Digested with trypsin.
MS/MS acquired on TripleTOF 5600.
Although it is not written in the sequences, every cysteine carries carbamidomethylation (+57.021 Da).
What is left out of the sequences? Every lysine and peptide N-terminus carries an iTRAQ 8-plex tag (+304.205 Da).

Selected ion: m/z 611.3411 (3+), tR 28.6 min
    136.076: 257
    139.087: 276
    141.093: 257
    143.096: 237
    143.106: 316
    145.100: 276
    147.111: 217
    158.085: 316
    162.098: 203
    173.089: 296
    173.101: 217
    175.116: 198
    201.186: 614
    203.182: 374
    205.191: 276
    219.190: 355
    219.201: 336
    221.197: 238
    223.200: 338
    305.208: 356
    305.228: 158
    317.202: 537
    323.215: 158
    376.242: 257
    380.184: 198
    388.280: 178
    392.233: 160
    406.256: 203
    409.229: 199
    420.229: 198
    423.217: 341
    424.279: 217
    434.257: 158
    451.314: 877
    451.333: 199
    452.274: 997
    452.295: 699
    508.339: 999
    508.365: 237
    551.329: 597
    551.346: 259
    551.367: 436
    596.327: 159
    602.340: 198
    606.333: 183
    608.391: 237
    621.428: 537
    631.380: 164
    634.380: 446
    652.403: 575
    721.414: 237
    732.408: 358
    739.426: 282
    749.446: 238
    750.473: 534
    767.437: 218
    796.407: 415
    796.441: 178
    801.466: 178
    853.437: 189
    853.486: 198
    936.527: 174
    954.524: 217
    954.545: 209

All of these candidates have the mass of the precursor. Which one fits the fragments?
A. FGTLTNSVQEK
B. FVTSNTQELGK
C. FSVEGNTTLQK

The answer is B. A count of matched b and y ions gives 2 for A, 10 for B and 3 for C.

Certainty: 0.90
Annotated peaks: [(508.339, "y2+"), (452.274, "b1+"), (451.314, "y1+"), (652.403, "b3+"), (621.428, "y3+"), (750.473, "y4+"), (634.380, "b3-H2O+"), (739.426, "b4+"), (551.346, "b2+"), (721.414, "b4-H2O+"), (424.279, "a1+"), (954.524, "b6+"), (853.486, "b5+"), (936.527, "b6-H2O+")]